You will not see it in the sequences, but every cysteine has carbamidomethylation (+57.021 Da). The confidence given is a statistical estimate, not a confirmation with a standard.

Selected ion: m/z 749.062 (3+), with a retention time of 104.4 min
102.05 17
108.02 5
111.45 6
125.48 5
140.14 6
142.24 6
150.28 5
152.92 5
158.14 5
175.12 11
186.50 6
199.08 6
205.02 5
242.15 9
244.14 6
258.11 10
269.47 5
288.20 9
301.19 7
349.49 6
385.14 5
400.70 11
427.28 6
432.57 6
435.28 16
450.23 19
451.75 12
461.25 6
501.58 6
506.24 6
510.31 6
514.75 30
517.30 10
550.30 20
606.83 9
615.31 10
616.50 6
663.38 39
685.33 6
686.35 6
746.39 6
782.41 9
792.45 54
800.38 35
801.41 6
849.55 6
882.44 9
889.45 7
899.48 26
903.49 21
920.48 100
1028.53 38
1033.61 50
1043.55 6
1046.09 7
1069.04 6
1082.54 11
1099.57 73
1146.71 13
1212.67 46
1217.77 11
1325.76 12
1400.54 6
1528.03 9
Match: (+42.01)-KSDLEANVEALIQEIDFLR 0.99
Chemical formula: C99H161N25O34
Theoretical neutral mass: 2244.1638 Da
Bonds covered: 12 of 18
Measured neutral mass: 2244.164 Da
Residues the ladder does not order: K1-E5, A10-L11, Q13-E14
Fragment ions:
y1 +R	175.12
y2 +L	288.20
y3 +F	435.28
y4 +D	550.30
y5 +I	663.38
y7 +QE	920.48
y8++ +I	517.30
b5	615.31
b6 +A	686.35
b7 +N	800.38
b7++	400.70
b8++ +V	450.23
b9++ +E	514.75
y7-H2O++	451.75
b8-NH3	882.44
b9-NH3++	506.24
imm. E	102.05

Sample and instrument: The sample was taken from Homo sapiens. Peptides were generated by digestion with trypsin. Fragmentation type: HCD.